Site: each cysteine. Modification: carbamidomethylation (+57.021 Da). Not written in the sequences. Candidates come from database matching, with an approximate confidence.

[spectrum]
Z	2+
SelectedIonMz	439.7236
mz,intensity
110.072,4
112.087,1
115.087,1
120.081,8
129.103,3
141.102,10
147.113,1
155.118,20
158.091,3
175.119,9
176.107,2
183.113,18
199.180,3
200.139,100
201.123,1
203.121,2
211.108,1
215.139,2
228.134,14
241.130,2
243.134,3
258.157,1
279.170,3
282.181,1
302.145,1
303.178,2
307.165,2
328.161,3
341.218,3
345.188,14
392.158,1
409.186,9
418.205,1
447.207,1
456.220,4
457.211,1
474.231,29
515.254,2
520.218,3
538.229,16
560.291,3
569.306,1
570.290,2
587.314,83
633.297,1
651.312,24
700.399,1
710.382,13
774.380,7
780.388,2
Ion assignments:
imm. R-NH3 112.09
y1-NH3 158.09
y1 175.12
a2 200.14
b2-NH3 211.11
int. IE-CO 215.14
b2 228.13
int. IE 243.13
y2-CH4SO 258.16
b3 341.22
y3-CH4SO 345.19
y3-NH3 392.16
y3 409.19
y4-CH4SO 474.23
y4-H2O 520.22
y4 538.23
y5-CH4SO 587.31
y5-H2O 633.30
y5 651.31
y6-CH4SO 700.40
Leading candidate: NIIESM(ox)R, 95%
Calculated mass: 877.4328 Da
Precursor mass error: -0.1 ppm
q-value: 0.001
Order not fixed by the main ion series: N1-I2, S5-M6

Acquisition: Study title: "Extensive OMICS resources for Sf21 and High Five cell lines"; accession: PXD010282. Species listed for the study: Spodoptera frugiperda and Trichoplusia ni. Proteolysis: trypsin. Charge deconvolution was applied to those fragments whose charge was readable.